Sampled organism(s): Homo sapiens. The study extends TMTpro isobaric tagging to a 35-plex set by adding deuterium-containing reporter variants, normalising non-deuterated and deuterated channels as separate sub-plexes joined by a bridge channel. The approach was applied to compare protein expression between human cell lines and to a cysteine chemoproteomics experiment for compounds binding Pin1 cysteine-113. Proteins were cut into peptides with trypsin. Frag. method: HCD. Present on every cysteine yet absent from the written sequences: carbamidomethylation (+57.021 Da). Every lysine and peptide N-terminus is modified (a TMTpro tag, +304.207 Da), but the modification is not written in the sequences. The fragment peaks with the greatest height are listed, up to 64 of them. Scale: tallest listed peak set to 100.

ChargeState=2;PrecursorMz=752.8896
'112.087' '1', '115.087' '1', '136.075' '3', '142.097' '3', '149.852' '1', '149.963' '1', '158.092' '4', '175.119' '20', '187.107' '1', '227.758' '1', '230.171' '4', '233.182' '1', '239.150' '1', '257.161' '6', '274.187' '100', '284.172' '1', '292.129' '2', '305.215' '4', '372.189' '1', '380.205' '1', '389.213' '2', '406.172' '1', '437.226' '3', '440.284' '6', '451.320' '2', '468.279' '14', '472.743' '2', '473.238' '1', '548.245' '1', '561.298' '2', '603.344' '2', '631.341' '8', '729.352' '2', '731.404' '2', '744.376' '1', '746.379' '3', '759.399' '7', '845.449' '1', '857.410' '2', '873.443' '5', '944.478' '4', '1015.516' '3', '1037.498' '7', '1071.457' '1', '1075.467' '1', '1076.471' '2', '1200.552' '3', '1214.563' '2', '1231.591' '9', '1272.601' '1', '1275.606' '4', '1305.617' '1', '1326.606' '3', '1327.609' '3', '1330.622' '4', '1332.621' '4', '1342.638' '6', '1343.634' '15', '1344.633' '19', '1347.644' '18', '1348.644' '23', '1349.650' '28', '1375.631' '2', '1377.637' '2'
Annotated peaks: 175.119 is y1 +R, 274.187 is y2 +V, 389.213 is y3 +D, 561.298 is y5 +AT, 746.379 is y7 +NA, 1037.498 is y9 +YQ, 468.279 is b1 +Y, 631.341 is b2 +Y, 759.399 is b3 +Q, 873.443 is b4 +N, 944.478 is b5 +A, 1015.516 is b6 +A, 1231.591 is b8 +TD, 158.092 is y1-NH3, 257.161 is y2-NH3, 372.189 is y3-NH3, 473.238 is y4-NH3, 729.352 is y7-NH3, 857.410 is y8-NH3, 1214.563 is b8-NH3, 440.284 is a1, 603.344 is a2, 731.404 is a3, 845.449 is a4, 744.376 is parent-NH3 2+, 292.129 is int YQ, 406.172 is int YQN, 112.087 is imm R-NH3, 136.075 is imm Y, 305.215 is intact tag
Interpretation: YYQNAATDVR
Posterior probability: 99%
Chemical formula: C60[13C]7H102N16[15N]2O21; Mass error: +0.3 ppm; Backbone bonds with an ion: 9 of 9; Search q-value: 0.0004; Source protein: Zinc finger-containing ubiquitin peptidase 1 (ZUP1, Q96AP4); Protein positions: 329-338; Precursor neutral mass: 1503.765 Da